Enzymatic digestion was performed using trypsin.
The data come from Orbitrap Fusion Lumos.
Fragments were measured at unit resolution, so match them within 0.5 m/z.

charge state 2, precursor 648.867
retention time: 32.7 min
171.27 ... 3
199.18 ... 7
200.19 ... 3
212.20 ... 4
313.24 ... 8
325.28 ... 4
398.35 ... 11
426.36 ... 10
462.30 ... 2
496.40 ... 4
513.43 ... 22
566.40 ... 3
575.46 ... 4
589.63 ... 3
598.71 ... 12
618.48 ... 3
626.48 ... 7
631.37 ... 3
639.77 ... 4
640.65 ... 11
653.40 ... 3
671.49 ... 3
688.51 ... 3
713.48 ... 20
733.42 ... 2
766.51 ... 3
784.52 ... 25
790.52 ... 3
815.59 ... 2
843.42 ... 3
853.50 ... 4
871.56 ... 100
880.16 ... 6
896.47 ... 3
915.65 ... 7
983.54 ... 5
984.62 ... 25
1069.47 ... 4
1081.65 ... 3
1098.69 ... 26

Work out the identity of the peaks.
- y5, 626.48
- y6, 713.48
- y8, 871.56
- y9, 984.62
- y10, 1098.69
- y11²⁺, 598.71
- b2, 199.18
- b3, 313.24
- b4, 426.36
- b7, 671.49
- y10-NH3, 1081.65
- b6-H2O, 566.40
- b7-H2O, 653.40
- a2, 171.27
- a4 or y3-H2O, 398.35
- y4 or b5, 513.43
- y7 or b8, 784.52
- p-NH3²⁺, 640.65

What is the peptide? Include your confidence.
TPNISASIPQLR (99%)

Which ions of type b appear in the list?
b2, b3, b4 and b7.